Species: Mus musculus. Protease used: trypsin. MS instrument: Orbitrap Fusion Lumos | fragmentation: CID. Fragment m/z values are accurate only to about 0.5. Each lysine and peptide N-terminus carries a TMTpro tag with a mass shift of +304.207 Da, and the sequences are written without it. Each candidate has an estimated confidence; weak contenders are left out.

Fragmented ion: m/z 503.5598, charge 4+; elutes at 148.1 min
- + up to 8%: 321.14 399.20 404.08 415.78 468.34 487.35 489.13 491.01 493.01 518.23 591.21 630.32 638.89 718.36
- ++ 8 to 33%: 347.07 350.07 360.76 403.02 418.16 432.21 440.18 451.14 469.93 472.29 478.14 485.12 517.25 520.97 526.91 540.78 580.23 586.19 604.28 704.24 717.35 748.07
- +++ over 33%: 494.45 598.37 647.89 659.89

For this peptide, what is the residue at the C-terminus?
Lysine, i.e. K.

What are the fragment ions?
451.14 = y(1); 580.23 = y(2); 347.07 = y(3)++; 415.78 = y(4)++; 472.29 = y(5)++; 540.78 = y(6)++; 598.37 = y(7)++; 647.89 = y(8)++; 704.24 = y(9)++; 748.07 = y(10)++; 418.16 = b(1); 517.25 = b(2); 604.28 = b(3); 717.35 = b(4); 591.21 = b(8)++; 659.89 = b(9)++; 638.89 = y(8)-H2O++; 518.23 = b(2) isotope; 718.36 = b(4) isotope

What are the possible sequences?
LVSLVDHLHLEK (very strong)

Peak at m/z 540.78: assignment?
m/z 540.78 is y(6)++: the last 6 residues (HLHLEK), charge 2+.

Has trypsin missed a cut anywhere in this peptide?
No missed cleavages.

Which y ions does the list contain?
y1, y2, y3, y4, y5, y6, y7, y8, y9 and y10.